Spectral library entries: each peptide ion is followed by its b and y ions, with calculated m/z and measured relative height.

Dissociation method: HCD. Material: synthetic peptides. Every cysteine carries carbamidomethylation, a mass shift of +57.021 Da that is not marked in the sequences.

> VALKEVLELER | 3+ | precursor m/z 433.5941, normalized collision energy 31
171.113	408	b2
175.119	322	y1
304.162	259	y2
412.292	52	b4
417.246	664	y3
508.293	449	y8²⁺
541.334	227	b5
546.288	999	y4
564.835	210	y9²⁺
600.353	349	y10²⁺
640.403	391	b6
659.372	427	y5
758.441	337	y6
887.483	678	y7
1015.578	144	y8

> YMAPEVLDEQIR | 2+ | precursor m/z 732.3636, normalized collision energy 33
175.119	109	y1
288.203	35	y2
295.111	845	b2
366.148	148	b3
387.211	14	y6²⁺
416.262	88	y3
436.745	5	y7²⁺
463.201	5	b4
501.267	3	y8²⁺
545.304	333	y4
549.793	707	y9²⁺
585.312	109	y10²⁺
592.244	13	b5
660.331	369	y5
691.312	9	b6
773.415	580	y6
872.484	491	y7
1001.526	277	y8
1098.579	999	y9
1169.616	393	y10
1300.657	29	y11

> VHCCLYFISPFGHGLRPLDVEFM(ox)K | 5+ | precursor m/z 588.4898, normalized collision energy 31
147.113	108	y1
237.135	150	b2
279.102	70	b4²⁺
294.148	86	y2
335.644	89	b5²⁺
397.165	120	b3
417.175	34	b6²⁺
441.217	95	y3
486.590	37	y12³⁺
490.710	22	b7²⁺
505.598	52	y13³⁺
554.620	118	y14³⁺
557.196	528	b4
570.259	35	y4
575.800	15	y9²⁺
586.971	991	y15³⁺
615.982	999	y16³⁺
632.342	41	y10²⁺
653.677	116	y17³⁺
660.853	128	y11²⁺
669.328	78	y5
670.280	654	b5
702.700	121	y18³⁺
729.382	90	y12²⁺
757.371	40	b19³⁺
757.893	209	y13²⁺
831.427	149	y14²⁺
833.343	267	b6
879.953	351	y15²⁺
923.469	353	y16²⁺
980.011	59	y17²⁺
994.491	26	y8

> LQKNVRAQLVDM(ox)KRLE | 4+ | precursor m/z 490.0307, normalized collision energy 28
148.060	60	y1
242.150	177	b2
261.145	12	y2
273.174	8	y4²⁺
313.523	6	b8³⁺
346.692	734	y5²⁺
351.217	5	b9³⁺
370.245	11	b3
404.205	33	y6²⁺
405.751	14	b7²⁺
417.246	53	y3
453.739	17	y7²⁺
458.922	7	y11³⁺
469.780	150	b8²⁺
484.288	11	b4
491.945	28	y12³⁺
510.281	10	y8²⁺
514.292	6	b13³⁺
526.322	149	b9²⁺
529.959	134	y13³⁺
545.341	60	y4
566.326	26	b14³⁺
572.658	999	y14³⁺
574.311	9	y9²⁺
575.856	34	b10²⁺
609.829	11	y10²⁺
615.344	297	y15³⁺
633.370	420	b11²⁺
692.376	21	y5
706.888	6	b12²⁺
737.414	9	y12²⁺
794.435	57	y13²⁺
807.403	63	y6
810.494	18	b7
906.471	13	y7

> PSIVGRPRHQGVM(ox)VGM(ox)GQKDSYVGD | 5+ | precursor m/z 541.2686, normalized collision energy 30
134.045	999	y1
185.092	65	b2
191.066	894	y2
290.135	62	y3
298.176	23	b3
428.914	39	b12³⁺
477.926	298	b13³⁺
500.794	22	b9²⁺
510.949	60	b14³⁺
529.956	183	b15³⁺
578.968	61	b16³⁺
593.334	48	b11²⁺
642.868	78	b12²⁺
683.360	44	b19³⁺
716.385	193	b13²⁺
721.702	151	b20³⁺
750.713	387	b21³⁺
765.920	66	b14²⁺
794.430	96	b15²⁺
805.067	132	b22³⁺
867.948	53	b16²⁺
960.488	90	b18²⁺

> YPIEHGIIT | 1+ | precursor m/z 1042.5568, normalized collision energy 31
261.123	118	b2
374.207	59	b3
503.250	203	b4
540.314	478	y5
640.309	453	b5
669.357	228	y6
697.330	743	b6
810.414	999	b7
879.493	124	y8
923.499	533	b8

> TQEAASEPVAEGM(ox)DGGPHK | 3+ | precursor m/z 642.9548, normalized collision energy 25
147.113	163	y1
230.114	999	b2
359.156	316	b3
407.679	90	y8²⁺
430.193	166	b4
472.201	76	y9²⁺
495.267	135	y5
501.230	87	b5
588.262	75	b6
605.780	770	y12²⁺
670.301	144	y13²⁺
713.817	321	y14²⁺
717.305	130	b7
749.336	376	y15²⁺
784.854	421	y16²⁺
814.351	241	y8
814.358	241	b8
849.375	884	y17²⁺
943.394	232	y9
1014.431	261	y10
1210.552	354	y12